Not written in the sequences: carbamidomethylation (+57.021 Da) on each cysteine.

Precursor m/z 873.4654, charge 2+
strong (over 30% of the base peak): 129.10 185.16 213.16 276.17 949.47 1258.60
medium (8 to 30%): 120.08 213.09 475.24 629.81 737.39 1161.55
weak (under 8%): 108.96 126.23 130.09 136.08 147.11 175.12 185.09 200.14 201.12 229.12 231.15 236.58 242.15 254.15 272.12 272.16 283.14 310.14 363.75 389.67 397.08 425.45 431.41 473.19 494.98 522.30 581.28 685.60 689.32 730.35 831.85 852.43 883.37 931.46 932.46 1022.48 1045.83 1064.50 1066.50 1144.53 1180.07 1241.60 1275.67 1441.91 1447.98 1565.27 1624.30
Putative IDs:
#1 VIFKPPDPDNTFLSR, 99%
Elemental formula: C81H124N20O23
Calculated monoisotopic mass: 1744.9148 Da
Error: +0.8 ppm
Neutral mass: 1744.916 Da
Order taken from the database: V1-I2, F3-K4, P8-D9, N10-T11, F12-S14
Matched peaks: 949.47 (y8) | 276.17 (internal-FK) | 1258.60 (y11) | 213.16 (b2) | 185.16 (a2) | 737.39 (y6) | 629.81 (y11++) | 120.08 (imm F) | 1161.55 (y10) | 213.09 (internal-PD) | 475.24 (y8++) | 310.14 (internal-PPD) | 175.12 (y1) | 932.46 (y8-NH3) | 201.12 (internal-LS) | 931.46 (y8-H2O) | 1064.50 (y9) | 1144.53 (y10-NH3) | 522.30 (y4) | 581.28 (y10++) | 185.09 (internal-PD-CO)

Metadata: Recorded for this sample: run type: standard. Acquired with HCD fragmentation. No biological sample was used; the peptides were synthesised.